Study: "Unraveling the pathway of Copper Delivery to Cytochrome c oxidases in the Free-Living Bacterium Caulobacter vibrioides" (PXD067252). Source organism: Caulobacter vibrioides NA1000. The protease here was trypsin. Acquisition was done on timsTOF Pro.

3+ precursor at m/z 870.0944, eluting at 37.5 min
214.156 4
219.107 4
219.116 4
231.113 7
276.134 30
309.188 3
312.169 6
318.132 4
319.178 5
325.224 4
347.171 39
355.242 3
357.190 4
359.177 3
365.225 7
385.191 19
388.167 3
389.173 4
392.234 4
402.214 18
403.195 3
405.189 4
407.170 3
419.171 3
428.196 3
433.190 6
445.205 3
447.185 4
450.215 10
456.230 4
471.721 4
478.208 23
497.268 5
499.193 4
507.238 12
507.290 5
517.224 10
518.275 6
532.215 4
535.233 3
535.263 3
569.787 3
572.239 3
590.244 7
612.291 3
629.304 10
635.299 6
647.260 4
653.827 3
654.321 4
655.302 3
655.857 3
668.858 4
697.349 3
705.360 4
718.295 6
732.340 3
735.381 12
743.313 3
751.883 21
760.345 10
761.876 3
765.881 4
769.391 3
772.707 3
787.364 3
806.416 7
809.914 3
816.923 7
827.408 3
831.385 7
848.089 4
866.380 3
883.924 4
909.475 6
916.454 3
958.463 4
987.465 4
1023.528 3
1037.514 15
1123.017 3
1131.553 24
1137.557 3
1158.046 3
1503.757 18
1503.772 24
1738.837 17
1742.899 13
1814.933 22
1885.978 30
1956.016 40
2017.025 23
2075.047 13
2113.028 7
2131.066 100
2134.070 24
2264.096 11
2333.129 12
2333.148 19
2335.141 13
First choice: GAFAMGGMAAQIPVKGDEAANNAAFAK (near certain, 99%)
Error: +1.5 ppm | Order not shown by the fragments: G1-A2, A10-I12, P13-V14, K15-A19, F25-K27
Fragment assignments: 276.134 -> b3+; 319.178 -> a4+; 325.224 -> PVK internal; 347.171 -> b4+; 365.225 -> y3+; 450.215 -> a5+; 478.208 -> b5+; 497.268 -> PVKGD internal; 507.238 -> a6+; 507.290 -> y5+; 517.224 -> b6-H2O+; 535.233 -> b6+; 653.827 -> y13++; 735.381 -> y7+; 751.883 -> y15++; 806.416 -> y8+; 827.408 -> y25+++; 1037.514 -> y21++; 1131.553 -> y23++; 1158.046 -> y24-H2O++; 1814.933 -> y18+; 1885.978 -> y19+; 2017.025 -> y20+; 2113.028 -> y22-H2O+; 2131.066 -> y22+; 2333.129 -> y24+